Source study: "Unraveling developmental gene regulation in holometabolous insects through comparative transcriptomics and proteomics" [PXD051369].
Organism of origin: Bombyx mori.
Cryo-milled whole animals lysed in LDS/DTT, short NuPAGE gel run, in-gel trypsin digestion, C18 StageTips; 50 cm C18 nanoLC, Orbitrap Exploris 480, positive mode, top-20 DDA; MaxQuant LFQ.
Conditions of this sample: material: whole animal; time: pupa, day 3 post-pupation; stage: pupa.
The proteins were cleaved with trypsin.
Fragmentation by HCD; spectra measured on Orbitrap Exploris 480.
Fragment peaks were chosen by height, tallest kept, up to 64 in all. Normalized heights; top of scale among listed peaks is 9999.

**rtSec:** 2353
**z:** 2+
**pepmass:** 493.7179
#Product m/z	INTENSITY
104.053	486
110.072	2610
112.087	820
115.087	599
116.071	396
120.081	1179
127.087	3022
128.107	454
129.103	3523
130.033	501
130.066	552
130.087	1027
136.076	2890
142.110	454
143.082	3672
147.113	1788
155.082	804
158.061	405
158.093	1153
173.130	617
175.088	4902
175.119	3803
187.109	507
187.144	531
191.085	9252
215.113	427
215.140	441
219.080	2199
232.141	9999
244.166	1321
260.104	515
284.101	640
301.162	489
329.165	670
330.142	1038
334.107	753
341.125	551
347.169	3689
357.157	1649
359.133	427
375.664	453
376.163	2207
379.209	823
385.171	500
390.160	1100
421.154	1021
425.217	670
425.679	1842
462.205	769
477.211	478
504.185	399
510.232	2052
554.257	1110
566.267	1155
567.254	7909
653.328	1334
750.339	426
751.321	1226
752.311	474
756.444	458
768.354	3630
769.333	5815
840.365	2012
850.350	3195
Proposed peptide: SMDVEYSR (confident, 99%)
Mods: none
Calculated monoisotopic mass: 985.4175 Da
Precursor error: +3.8 ppm
Matched intensity: 29%
Organism: Bombyx mori
Order not shown by the fragments: S1-M2, Y6-S7
Ion assignments:
imm(M) 104.053
imm(R-NH3) 112.087
imm(Y) 136.076
y1-NH3+ 158.093
y1+ 175.119
a2+ 191.085
b2+ 219.080
b3+ 334.107
y6-NH3++ 376.163
y3+ 425.217
y4+ 554.257
y5+ 653.328
y6-H2O+ 750.339
y6-NH3+ 751.321
y6+ 768.354